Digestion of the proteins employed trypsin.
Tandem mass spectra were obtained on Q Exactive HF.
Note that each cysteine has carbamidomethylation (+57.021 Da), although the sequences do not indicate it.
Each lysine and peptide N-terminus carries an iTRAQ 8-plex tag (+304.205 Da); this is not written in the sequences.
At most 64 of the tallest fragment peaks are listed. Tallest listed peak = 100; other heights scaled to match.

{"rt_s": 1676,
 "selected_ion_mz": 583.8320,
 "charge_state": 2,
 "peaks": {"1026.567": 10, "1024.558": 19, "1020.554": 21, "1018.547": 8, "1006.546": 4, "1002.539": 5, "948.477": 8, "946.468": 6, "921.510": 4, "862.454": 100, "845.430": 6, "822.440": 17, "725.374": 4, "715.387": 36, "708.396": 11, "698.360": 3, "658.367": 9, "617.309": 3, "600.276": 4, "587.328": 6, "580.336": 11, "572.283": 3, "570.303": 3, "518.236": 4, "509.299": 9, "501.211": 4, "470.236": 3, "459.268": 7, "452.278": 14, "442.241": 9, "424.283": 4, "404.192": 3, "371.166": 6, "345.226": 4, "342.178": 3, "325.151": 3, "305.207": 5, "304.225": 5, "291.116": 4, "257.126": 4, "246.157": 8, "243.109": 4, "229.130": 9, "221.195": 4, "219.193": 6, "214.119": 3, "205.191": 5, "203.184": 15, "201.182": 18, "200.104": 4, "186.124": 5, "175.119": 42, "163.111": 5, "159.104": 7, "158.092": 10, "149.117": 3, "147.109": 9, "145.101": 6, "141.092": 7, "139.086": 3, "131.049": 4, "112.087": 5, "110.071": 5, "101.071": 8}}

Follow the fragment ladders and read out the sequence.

The precursor sits at m/z 583.8320 with charge 2+, so the neutral mass is 1165.649 Da.

y ions, from the C-terminus, starting at water plus a proton (19.018):
y1 175.119: +156.101 = R
y2 246.157: +71.038 = A
y3 345.226: +99.069 = V
y4 459.268: +114.042 = N
y5 587.328: +128.060 = Q
y6 658.367: +71.039 = A
y7 715.387: +57.020 = G
Last y ion to MH+: 451.27 = F with the terminal +304.21

b ladder as read from the N-terminus, with a proton (1.007) as the base:
b1 452.278: +451.271 = F with the terminal +304.21
b2 509.299: +57.021 = G
b3 580.336: +71.037 = A
b4 708.396: +128.060 = Q
b5 822.440: +114.044 = N
b6 921.510: +99.070 = V
Subtract the last b ion from the whole peptide (MH+, less water): 227.14 = possibly A + R, or L/I + N, or Q + V (order not shown)

The spectrum matches FGAQNVAR, whose calculated mass is 1165.651 Da.

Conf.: 0.99
Fragment matches: 101.071: immonium Q, 112.087: immonium R-NH3, 158.092: y1-NH3, 175.119: y1, 229.130: y2-NH3, 246.157: y2, 257.126: internal-GAQ, 342.178: internal-QNV, 345.226: y3, 371.166: internal-GAQN, 424.283: a1, 442.241: y4-NH3, 452.278: b1, 459.268: y4, 509.299: b2, 570.303: y5-NH3, 580.336: b3, 587.328: y5, 658.367: y6, 698.360: y7-NH3, 708.396: b4, 715.387: y7, 822.440: b5, 921.510: b6